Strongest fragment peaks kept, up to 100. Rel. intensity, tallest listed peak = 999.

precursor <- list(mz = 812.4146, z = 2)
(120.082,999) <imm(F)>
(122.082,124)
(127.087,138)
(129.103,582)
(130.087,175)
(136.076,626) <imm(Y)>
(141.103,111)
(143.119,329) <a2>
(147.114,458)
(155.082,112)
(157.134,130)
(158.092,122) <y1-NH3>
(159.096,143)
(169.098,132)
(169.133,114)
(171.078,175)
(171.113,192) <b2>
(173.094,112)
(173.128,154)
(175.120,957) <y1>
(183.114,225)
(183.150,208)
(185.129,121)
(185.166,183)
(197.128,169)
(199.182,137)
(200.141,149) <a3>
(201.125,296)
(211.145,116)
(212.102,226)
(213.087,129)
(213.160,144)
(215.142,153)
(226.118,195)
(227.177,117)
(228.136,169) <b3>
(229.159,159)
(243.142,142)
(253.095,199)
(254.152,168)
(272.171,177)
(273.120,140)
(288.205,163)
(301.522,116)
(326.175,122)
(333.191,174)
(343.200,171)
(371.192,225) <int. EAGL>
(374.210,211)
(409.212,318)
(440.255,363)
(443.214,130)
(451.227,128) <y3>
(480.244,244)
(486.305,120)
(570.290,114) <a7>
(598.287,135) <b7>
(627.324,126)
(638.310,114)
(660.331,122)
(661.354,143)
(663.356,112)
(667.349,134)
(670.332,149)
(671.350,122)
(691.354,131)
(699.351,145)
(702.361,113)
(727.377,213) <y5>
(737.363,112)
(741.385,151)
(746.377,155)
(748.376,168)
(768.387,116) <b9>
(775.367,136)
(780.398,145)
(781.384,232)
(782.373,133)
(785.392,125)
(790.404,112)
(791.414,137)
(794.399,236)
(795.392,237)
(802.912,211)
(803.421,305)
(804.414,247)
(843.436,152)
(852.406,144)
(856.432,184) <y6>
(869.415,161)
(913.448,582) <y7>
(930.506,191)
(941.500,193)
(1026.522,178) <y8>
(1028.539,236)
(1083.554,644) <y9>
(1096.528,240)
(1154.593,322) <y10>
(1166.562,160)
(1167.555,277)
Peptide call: LGGP[Oxidation]EAGLGEYLFER (75%)
Measured neutral mass: 1622.815 Da

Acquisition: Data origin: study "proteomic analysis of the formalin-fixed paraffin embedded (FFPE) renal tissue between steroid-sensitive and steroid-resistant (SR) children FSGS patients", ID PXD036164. The sample was sourced from Homo sapiens. Conditions of this sample: material: kidney biopsy, formalin-fixed paraffin-embedded; clinical group: focal segmental glomerulosclerosis (children). Enzymatic digestion was performed using trypsin. Measured on Q Exactive HF (HCD).